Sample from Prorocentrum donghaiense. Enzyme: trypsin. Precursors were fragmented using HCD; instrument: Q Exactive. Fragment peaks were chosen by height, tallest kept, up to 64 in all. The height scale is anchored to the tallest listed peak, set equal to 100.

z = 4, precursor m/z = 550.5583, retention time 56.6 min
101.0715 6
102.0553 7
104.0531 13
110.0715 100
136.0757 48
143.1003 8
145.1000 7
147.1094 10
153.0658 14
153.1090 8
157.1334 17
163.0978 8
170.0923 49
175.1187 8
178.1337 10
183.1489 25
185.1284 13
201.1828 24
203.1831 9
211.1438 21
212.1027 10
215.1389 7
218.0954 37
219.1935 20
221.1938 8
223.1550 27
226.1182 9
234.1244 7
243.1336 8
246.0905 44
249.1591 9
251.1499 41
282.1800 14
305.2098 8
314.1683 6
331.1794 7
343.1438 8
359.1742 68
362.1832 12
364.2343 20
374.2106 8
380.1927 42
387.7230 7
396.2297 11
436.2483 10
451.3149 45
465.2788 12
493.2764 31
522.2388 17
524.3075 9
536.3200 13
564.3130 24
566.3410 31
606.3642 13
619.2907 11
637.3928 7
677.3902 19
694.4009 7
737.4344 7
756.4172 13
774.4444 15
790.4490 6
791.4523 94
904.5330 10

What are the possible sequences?
NMLYPLALELHIPQDK(itraq8) (prob. 0.99)

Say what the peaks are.
101.0715,Imm-Q
102.0553,Imm-E
104.0531,Imm-M
110.0715,Imm-H
136.0757,Imm-Y
157.1334,internal LA-28
183.1489,internal PL-28
185.1284,internal LA
211.1438,internal PL
215.1389,internal LE-28
218.0954,a2
223.1550,internal LH-28
226.1182,internal PQ
243.1336,internal LE
246.0905,b2
251.1499,internal LH
282.1800,internal PLA
305.2098,intact tag
314.1683,internal ALE
331.1794,a3
359.1742,b3
362.1832,internal ELH-18
364.2343,internal LHI
380.1927,internal ELH
387.7230,y4-17^2
396.2297,y4^2
451.3149,y1
493.2764,internal LELH
522.2388,b4
524.3075,internal PLALE
566.3410,y2
619.2907,b5
637.3928,internal PLALEL
694.4009,y3
791.4523,y4
904.5330,y5

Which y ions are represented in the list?
y1, y2, y3, y4 and y5.